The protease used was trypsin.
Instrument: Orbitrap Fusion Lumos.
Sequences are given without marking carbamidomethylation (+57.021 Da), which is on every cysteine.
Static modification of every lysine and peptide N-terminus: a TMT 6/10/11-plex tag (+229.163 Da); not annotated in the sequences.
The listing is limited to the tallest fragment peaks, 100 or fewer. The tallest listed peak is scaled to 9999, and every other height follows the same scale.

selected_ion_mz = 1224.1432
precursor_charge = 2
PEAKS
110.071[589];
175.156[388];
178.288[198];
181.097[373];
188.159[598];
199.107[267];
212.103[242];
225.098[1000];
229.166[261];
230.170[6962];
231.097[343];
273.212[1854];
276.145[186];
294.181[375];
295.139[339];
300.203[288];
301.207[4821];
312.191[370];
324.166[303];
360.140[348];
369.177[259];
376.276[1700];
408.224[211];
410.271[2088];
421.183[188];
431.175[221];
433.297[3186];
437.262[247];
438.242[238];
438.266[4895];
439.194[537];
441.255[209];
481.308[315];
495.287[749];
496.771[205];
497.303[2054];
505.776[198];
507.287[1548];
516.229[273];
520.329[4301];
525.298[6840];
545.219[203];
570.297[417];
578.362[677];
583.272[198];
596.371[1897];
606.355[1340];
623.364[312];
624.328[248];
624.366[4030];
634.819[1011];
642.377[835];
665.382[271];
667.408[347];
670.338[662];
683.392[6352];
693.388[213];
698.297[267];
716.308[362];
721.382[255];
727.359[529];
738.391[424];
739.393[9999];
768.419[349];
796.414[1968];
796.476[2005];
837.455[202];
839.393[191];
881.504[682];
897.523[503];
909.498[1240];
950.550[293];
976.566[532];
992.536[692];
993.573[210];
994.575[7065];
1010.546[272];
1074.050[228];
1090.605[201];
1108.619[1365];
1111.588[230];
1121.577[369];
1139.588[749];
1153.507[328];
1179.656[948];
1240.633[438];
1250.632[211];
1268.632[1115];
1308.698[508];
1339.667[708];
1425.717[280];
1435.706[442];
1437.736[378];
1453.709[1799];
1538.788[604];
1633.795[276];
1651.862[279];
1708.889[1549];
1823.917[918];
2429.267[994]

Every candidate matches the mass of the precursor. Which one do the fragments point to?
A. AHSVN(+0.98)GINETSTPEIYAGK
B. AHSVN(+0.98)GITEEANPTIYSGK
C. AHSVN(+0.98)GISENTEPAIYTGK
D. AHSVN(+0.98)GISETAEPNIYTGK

It is B, AHSVN(+0.98)GITEEANPTIYSGK.

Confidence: 0.99
Fragment matches: 110.071 -> imm H | 181.097 -> int PT-H2O | 199.107 -> int PT | 212.103 -> int NP | 225.098 -> int HS | 230.170 -> whole tag | 231.097 -> int TE | 273.212 -> a1 | 294.181 -> int PTI-H2O | 301.207 -> b1 | 312.191 -> int PTI | 324.166 -> int HSV | 360.140 -> int TEE | 376.276 -> y1 | 410.271 -> a2 | 431.175 -> int TEEA | 433.297 -> y2 | 438.266 -> b2 | 439.194 -> int HSVN(+0.98) | 497.303 -> a3 | 507.287 -> b3-H2O | 520.329 -> y3 | 525.298 -> b3 | 570.297 -> b9 2+ | 596.371 -> a4 | 606.355 -> b4-H2O | 624.366 -> b4 | 634.819 -> b10 2+ | 665.382 -> y4-H2O | 670.338 -> b11 2+ | 683.392 -> y4 | 721.382 -> b5-H2O | 727.359 -> b12 2+ | 739.393 -> b5 | 768.419 -> a6 | 796.414 -> b6 | 796.476 -> y5 | 881.504 -> a7 | 897.523 -> y6 | 909.498 -> b7 | 976.566 -> y7-H2O | 992.536 -> b8-H2O | 994.575 -> y7 | 1010.546 -> b8 | 1074.050 -> y18 2+ | 1090.605 -> y8-H2O | 1108.619 -> y8 | 1111.588 -> a9 | 1121.577 -> b9-H2O | 1139.588 -> b9 | 1179.656 -> y9 | 1240.633 -> a10 | 1268.632 -> b10 | 1308.698 -> y10 | 1339.667 -> b11 | 1425.717 -> a12 | 1435.706 -> b12-H2O | 1437.736 -> y11 | 1453.709 -> b12 | 1538.788 -> y12 | 1633.795 -> b14-H2O | 1651.862 -> y13 | 1708.889 -> y14 | 1823.917 -> y15